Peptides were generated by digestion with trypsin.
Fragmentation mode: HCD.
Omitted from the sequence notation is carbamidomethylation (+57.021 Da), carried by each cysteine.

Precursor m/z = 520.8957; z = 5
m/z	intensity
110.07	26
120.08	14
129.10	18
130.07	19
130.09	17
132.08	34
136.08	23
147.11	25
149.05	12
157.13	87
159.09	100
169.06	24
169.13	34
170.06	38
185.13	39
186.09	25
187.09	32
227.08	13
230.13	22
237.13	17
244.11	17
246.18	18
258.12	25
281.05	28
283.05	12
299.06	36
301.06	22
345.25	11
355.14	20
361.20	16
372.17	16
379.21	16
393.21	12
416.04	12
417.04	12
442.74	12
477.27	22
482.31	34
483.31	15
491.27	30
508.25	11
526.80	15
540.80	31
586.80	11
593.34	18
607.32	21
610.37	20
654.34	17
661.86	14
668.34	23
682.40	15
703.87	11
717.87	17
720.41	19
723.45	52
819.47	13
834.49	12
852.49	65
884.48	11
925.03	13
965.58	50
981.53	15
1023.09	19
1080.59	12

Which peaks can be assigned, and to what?
y(1) +K at 147.11 | y(2) +V at 246.18 | y(3) +V at 345.25 | y(4) +H at 482.31 | y(5) +Q at 610.37 | y(6) +L at 723.45 | y(7) +E at 852.49 | y(8) +I at 965.58 | y(16)^2+ at 925.03 | y(18)^2+ +PV at 1023.09 | y(18)^3+ at 682.40 | b(2) +LA at 185.13 | y(1)-18 at 129.10 | y(1)-17 at 130.09 | y(5)-17 at 593.34 | y(7)-18 at 834.49 | a(2) at 157.13 | int(GQ) at 186.09 | int(AW-28) at 230.13 | int(HV) at 237.13 | int(WG) at 244.11 | int(AW) at 258.12 | int(WGQ) at 372.17 | int(LQH) at 379.21 | int(ELQH) at 508.25 | imm. H at 110.07 | imm. Y at 136.08 | imm. W at 159.09

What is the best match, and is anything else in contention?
{"LAWGQPVGLRHTGYVIELQHVVK": 0.99}